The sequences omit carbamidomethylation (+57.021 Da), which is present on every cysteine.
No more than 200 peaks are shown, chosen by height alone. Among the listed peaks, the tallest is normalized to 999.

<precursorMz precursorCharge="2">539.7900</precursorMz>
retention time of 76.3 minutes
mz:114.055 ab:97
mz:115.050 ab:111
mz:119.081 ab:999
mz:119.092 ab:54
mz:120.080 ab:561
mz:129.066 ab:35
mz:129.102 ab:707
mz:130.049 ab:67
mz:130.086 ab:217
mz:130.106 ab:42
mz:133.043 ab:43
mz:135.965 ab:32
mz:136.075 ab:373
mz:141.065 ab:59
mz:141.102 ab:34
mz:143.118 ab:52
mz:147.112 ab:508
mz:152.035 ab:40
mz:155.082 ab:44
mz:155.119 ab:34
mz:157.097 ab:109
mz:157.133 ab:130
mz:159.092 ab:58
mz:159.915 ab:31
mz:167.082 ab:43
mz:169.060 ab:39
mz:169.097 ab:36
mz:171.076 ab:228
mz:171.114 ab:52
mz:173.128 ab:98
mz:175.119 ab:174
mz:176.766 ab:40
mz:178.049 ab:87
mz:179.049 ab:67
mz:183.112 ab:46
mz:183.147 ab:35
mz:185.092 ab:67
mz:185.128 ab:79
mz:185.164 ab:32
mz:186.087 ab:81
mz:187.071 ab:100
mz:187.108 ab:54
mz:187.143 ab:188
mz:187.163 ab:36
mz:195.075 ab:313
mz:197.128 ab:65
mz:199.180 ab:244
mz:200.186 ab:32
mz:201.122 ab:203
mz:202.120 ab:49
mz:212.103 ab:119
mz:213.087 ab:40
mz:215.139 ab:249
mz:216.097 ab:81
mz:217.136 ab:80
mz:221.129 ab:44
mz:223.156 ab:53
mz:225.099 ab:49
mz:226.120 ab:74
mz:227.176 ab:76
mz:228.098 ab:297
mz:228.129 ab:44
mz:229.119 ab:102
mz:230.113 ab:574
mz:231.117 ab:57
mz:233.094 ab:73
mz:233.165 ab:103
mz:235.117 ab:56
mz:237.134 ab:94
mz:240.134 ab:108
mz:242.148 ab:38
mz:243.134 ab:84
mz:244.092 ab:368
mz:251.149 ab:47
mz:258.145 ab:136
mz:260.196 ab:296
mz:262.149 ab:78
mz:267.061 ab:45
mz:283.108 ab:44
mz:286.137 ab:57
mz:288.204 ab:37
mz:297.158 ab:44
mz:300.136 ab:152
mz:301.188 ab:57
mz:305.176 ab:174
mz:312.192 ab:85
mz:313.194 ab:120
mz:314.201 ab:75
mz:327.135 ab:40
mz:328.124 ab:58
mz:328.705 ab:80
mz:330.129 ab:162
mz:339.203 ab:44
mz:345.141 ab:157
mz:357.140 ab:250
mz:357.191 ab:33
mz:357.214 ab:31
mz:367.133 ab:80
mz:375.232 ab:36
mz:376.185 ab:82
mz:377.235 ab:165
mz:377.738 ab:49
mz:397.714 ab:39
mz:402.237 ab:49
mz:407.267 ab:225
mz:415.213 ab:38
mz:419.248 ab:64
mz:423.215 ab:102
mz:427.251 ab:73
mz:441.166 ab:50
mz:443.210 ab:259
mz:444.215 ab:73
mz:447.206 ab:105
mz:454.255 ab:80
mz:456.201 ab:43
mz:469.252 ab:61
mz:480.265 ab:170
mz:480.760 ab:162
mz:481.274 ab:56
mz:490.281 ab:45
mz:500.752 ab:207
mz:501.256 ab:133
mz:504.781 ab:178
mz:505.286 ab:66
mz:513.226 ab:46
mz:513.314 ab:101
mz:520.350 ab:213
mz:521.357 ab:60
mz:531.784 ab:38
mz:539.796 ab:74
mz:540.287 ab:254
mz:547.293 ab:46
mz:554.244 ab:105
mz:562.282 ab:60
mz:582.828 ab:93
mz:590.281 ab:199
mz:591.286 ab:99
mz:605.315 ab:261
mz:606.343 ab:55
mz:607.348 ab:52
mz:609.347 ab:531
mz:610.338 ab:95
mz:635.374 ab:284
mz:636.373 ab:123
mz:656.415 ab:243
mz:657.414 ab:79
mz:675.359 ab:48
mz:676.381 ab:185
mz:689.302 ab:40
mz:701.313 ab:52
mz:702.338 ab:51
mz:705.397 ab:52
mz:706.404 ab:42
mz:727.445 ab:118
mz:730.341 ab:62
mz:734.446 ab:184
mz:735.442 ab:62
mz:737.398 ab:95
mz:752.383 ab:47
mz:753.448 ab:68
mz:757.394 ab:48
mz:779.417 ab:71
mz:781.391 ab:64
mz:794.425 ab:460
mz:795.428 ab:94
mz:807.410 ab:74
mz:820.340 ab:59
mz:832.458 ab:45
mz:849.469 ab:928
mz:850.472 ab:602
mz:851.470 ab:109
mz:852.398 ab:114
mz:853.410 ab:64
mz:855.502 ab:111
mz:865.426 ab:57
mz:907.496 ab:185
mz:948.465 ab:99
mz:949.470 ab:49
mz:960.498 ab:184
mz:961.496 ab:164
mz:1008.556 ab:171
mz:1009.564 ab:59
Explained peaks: 147.112 [y1 +K], 260.196 [y2 +I], 407.267 [y3 +F], 520.350 [y4 +L], 635.374 [y5 +D], 734.446 [y6 +V], 849.469 [y7 +D], 230.113 [b2 +TQ], 345.141 [b3 +D], 129.102 [y1-H2O], 130.086 [y1-NH3], 960.498 [y8-NH3], 480.265 [y8-H2O(2+)], 480.760 [y8-NH3(2+)], 212.103 [b2-H2O], 213.087 [b2-NH3], 327.135 [b3-H2O], 202.120 [a2], 330.129 [int DVD], 376.185 [int DLF], 443.210 [int DVDL], 120.080 [imm F], 130.106 [y1-H2O 13C], 231.117 [b2 13C], 444.215 [int DVDL 13C], 521.357 [y4 13C], 636.373 [y5 13C], 850.472 [y7 13C], 851.470 [y7 13C2], 961.496 [y8-NH3 13C]
Peptide call: TQDVDLFIK (near certain, 99%)
Modified residues: none
Precursor mass error: -4.8 ppm
Measured neutral mass: 1077.565 Da

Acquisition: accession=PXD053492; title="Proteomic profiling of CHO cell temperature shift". The origin of the sample is Cricetulus griseus. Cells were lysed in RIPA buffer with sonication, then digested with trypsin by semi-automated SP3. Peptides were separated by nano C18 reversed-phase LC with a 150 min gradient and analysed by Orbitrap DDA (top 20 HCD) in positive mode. Experimental condition: strain: CHO-K1 (monoclonal antibody producing); material: cells; medium: SFM-II; treatment: temperature shift to 31 °C. Cleaved with trypsin. Recorded with HCD fragmentation (instrument: Orbitrap Eclipse).